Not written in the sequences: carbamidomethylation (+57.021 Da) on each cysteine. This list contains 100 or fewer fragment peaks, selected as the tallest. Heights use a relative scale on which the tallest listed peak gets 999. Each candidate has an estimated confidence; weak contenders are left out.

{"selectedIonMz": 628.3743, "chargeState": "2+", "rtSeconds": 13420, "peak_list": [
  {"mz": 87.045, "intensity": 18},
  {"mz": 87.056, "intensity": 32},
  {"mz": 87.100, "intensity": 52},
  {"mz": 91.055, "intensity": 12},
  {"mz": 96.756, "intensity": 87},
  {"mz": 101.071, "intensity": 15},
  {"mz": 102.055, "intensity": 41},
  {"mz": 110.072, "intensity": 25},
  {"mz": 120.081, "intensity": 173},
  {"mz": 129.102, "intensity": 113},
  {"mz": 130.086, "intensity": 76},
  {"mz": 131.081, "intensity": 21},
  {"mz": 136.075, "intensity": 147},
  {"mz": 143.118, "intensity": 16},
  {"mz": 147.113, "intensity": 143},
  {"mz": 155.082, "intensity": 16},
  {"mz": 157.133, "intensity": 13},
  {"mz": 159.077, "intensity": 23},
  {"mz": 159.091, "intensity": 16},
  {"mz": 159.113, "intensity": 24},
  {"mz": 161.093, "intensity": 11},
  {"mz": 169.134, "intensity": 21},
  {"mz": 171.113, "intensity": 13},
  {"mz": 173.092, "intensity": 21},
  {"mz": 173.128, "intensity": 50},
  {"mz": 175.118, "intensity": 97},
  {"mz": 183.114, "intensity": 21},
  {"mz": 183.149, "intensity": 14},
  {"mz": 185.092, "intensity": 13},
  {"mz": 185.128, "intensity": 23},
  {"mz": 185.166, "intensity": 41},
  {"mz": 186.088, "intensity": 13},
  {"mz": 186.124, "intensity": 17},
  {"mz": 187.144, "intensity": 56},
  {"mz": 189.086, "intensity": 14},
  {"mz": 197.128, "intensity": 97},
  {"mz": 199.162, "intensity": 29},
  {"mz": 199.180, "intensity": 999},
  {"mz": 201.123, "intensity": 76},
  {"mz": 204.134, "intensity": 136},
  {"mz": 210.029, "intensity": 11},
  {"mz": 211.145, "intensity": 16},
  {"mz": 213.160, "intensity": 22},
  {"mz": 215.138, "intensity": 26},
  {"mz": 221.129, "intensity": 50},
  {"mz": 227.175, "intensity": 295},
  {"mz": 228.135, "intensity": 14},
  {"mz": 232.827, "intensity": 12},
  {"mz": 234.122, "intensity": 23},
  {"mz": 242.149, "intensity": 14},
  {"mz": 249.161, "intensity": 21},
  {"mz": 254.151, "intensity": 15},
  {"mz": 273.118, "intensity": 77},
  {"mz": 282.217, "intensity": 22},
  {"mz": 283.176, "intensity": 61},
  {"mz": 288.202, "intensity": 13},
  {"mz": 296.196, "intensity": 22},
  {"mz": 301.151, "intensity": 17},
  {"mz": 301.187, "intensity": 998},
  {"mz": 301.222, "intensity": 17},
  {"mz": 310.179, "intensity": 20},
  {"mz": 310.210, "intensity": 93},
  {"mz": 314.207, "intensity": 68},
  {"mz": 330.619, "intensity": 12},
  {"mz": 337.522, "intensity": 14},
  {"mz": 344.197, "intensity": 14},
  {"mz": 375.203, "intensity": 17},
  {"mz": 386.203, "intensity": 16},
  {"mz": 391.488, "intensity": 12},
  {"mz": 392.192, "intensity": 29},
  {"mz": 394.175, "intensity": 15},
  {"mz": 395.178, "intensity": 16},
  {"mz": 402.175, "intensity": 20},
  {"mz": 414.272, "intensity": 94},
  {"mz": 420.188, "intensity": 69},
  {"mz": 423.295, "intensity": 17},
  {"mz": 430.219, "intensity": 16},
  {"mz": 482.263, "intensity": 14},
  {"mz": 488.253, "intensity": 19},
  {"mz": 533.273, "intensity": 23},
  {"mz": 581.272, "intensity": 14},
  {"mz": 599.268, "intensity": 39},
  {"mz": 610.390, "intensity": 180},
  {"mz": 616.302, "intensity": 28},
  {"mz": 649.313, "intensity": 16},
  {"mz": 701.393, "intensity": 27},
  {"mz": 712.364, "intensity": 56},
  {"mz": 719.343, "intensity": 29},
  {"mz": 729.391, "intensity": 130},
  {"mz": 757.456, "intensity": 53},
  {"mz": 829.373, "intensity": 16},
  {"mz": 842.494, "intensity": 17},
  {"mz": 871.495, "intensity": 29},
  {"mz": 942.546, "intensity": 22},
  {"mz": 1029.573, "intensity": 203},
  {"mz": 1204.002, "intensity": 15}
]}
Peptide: IISANFPVIPGK (confident)
Modifications: none
Chemical formula: C60H98N14O15
Precursor mass error: +0.3 ppm
Matched intensity: 73%
Source protein: S-formylglutathione hydrolase (TRIADDRAFT_20067, B3RKR2)
Neutral mass: 1254.734 Da
Order not shown by the fragments: P7-V8
Ion assignments: y1 = 147.113 | y2 = 204.134 | y3 = 301.187 | y4 = 414.272 | y6 = 610.390 | y7 = 757.456 | y8 = 871.495 | y9 = 942.546 | y10 = 1029.573 | b2 = 227.175 | b3 = 314.207 | y1-H2O = 129.102 | y1-NH3 = 130.086 | y2-H2O = 186.124 | y3-H2O = 283.176 | b3-H2O = 296.196 | b5-NH3 = 482.263 | a2 = 199.180 | internal SA-CO = 131.081 | internal PG = 155.082 | internal SA = 159.077 | internal PV-CO = 169.134 | internal IS-CO = 173.128 | internal IS-H2O = 183.114 | internal IP-CO = 183.149 | internal VI-CO = 185.166 | internal AN = 186.088 | internal PV = 197.128 | internal IS = 201.123 | internal IP = 211.145 | internal VI = 213.160 | internal SAN = 273.118 | internal PVI = 310.210 | internal FPV = 344.197 | internal ISAN = 386.203 | internal SANF = 420.188 | imm. N = 87.056 | imm. F = 120.081

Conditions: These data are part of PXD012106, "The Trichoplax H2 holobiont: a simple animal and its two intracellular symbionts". The sample was taken from Trichoplax sp. H2. Recorded for this sample: material: whole animals. The proteins underwent trypsin digestion. Instrument: Q Exactive, HCD.